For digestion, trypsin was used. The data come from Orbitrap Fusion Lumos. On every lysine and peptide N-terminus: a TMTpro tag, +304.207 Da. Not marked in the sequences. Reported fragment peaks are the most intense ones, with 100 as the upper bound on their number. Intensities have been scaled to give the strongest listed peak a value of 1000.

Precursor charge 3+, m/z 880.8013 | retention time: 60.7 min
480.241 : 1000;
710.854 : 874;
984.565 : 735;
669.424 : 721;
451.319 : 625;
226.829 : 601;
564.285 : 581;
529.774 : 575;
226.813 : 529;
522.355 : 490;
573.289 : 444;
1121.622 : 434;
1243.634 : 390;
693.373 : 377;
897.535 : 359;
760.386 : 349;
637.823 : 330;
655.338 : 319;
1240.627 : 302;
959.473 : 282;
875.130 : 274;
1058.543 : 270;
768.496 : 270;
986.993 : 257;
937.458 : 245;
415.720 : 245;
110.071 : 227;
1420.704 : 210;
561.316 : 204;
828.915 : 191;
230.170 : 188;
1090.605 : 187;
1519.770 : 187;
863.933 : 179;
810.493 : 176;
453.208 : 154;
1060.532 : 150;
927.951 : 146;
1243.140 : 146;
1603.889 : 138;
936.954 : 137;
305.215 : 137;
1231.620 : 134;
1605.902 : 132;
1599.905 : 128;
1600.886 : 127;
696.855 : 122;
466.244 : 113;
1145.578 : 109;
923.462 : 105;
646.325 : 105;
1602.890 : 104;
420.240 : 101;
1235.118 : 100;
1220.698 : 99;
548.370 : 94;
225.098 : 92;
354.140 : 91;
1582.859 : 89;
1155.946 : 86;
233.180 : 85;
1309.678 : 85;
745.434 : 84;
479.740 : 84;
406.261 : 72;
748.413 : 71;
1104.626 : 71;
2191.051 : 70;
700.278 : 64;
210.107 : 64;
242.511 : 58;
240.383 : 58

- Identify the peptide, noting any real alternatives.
  TTGEHEVSFQVHSEVFAK (prob. 99%)

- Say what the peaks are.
  451.319 is y1 +K | 522.355 is y2 +A | 669.424 is y3 +F | 768.496 is y4 +V | 897.535 is y5 +E | 984.565 is y6 +S | 1121.622 is y7 +H | 561.316 is y7^2 | 1220.698 is y8 +V | 748.413 is y10^2 +FQ | 1582.859 is y11 +S | 406.261 is b1 +T | 693.373 is b4 +TGE | 415.720 is b5^2 +H | 959.473 is b6 +E | 480.241 is b6^2 | 1058.543 is b7 +V | 529.774 is b7^2 | 1145.578 is b8 +S | 573.289 is b8^2 | 1420.704 is b10 +FQ | 710.854 is b10^2 | 1519.770 is b11 +V | 760.386 is b11^2 | 828.915 is b12^2 +H | 936.954 is b14^2 +SE | 564.285 is b8-18^2 | 637.823 is b9-18^2 | 927.951 is b14-18^2 | 875.130 is prec-17^3 | 225.098 is internal HS | 354.140 is internal HSE | 453.208 is internal HEVS | 110.071 is H immonium | 305.215 is intact tag | 937.458 is b14^2 M+1